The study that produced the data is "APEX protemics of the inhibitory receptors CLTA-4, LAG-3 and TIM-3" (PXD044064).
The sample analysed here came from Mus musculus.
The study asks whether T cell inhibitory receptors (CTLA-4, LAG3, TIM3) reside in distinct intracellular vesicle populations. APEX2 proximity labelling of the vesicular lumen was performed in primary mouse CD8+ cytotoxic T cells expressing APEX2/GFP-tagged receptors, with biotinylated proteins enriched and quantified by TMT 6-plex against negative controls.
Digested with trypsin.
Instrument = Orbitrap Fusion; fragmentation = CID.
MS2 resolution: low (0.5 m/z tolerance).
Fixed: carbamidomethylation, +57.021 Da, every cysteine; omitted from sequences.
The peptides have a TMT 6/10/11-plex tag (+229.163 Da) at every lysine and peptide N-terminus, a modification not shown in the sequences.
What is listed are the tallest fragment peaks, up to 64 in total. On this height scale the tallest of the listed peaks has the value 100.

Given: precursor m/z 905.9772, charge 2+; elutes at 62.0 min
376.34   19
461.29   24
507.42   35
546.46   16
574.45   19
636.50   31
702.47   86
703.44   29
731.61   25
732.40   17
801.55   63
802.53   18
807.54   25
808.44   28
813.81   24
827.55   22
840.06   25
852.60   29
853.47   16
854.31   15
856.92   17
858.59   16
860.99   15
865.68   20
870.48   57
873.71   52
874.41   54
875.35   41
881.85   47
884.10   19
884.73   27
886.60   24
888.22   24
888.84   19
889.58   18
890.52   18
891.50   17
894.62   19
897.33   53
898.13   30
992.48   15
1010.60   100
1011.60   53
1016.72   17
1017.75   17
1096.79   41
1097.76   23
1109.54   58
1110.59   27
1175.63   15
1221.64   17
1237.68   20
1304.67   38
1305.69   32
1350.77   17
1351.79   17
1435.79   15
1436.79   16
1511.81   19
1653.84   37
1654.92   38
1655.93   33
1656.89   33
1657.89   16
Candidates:
  ACLQVGTSEEMK	0.99
Calculated monoisotopic mass: 1809.9371 Da; Bond coverage: 9 of 11; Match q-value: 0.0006; Protein: Nuclear pore complex protein Nup214 (Nup214, Q80U93); Organism: Mus musculus; Precursor neutral mass: 1809.940 Da; Order taken from the database: A1-C2, S8-E9
Marked peaks: 376.34 (y1) | 461.29 (b2) | 507.42 (y2) | 546.46 (a3) | 574.45 (b3) | 636.50 (y3) | 702.47 (b4) | 703.44 (b4 M+1) | 801.55 (b5) | 802.53 (b5 M+1) | 852.60 (y5) | 853.47 (y5 M+1) | 858.59 (b6) | 897.33 (p-H2O^2) | 1010.60 (y7) | 1011.60 (y7 M+1) | 1109.54 (y8) | 1110.59 (y8 M+1) | 1175.63 (b9) | 1237.68 (y9) | 1304.67 (b10) | 1305.69 (b10 M+1) | 1350.77 (y10) | 1351.79 (y10 M+1) | 1435.79 (b11) | 1436.79 (b11 M+1)